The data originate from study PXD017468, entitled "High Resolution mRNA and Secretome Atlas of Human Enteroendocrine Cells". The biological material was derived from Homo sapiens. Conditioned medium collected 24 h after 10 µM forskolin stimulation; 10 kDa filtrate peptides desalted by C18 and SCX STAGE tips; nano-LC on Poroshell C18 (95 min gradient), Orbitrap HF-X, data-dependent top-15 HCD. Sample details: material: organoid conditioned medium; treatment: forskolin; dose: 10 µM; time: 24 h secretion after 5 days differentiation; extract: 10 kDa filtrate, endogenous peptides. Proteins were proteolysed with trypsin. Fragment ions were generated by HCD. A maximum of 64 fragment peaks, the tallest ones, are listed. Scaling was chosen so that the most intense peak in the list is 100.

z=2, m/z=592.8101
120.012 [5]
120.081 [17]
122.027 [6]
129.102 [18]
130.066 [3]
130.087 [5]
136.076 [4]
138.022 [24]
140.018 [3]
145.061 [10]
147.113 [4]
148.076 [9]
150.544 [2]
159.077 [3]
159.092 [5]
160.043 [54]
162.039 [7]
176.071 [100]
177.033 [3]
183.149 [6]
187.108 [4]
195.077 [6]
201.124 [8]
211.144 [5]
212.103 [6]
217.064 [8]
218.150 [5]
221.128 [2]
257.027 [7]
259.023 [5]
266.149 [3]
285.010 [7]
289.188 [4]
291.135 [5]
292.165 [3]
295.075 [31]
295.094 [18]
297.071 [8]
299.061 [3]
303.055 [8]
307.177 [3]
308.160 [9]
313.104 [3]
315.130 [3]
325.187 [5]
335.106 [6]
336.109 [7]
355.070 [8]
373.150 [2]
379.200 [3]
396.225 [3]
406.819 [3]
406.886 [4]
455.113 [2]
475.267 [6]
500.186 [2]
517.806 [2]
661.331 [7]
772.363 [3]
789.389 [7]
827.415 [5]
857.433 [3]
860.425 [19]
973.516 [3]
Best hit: NPLAQADWAAK
Probability: 99%
Close rivals: none in contention
Modifications: none; Elemental formula: C53H81N15O16; Intensity explained: 23%; Cleavages seen: 8 of 10; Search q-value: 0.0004; Protein match: Myosin-9 (MYH9, P35579); Position in protein: 19-29; Measured neutral mass: 1183.606 Da; Stretches of unproven order: N1-P2, A6-D7
Marked peaks:
860.425  y8
129.102  y1-H2O
308.160  b3-NH3
201.124  y2-NH3
789.389  y7
661.331  y6
212.103  b2
195.077  b2-NH3
475.267  y4
325.187  b3
159.092  imm. W
130.087  y1-NH3
218.150  y2
289.188  y3
147.113  y1
772.363  y7-NH3
307.177  b3-H2O
379.200  b4-NH3
396.225  b4
973.516  y9